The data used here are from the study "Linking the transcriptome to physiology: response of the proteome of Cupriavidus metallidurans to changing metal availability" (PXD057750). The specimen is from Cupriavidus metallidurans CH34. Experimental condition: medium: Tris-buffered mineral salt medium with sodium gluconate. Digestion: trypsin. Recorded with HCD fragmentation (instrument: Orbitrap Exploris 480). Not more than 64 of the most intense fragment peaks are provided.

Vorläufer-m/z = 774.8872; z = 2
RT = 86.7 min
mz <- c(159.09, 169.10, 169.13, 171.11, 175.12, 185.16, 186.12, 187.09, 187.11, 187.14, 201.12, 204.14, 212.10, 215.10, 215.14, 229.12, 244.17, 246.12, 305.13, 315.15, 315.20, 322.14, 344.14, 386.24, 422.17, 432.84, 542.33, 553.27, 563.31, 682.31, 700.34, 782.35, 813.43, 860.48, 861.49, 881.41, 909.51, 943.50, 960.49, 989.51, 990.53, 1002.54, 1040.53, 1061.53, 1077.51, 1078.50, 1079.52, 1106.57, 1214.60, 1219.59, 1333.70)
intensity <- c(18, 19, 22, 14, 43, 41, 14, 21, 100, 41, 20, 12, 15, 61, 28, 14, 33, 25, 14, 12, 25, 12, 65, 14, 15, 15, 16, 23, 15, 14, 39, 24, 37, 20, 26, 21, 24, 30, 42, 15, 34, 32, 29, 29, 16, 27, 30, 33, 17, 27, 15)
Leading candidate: DVEVYSWQGVAAPK 99%
PTMs: none | Molecular formula: C71H105N17O22 | Calculated monoisotopic mass: 1547.7620 Da | Share of listed intensity explained: 29% | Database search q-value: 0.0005
Fragment ions: 159.09 (immonium W); 187.11 (a2); 215.10 (b2); 244.17 (y2); 315.20 (y3); 344.14 (b3); 386.24 (y4); 542.33 (y6); 943.50 (y9); 1106.57 (y10)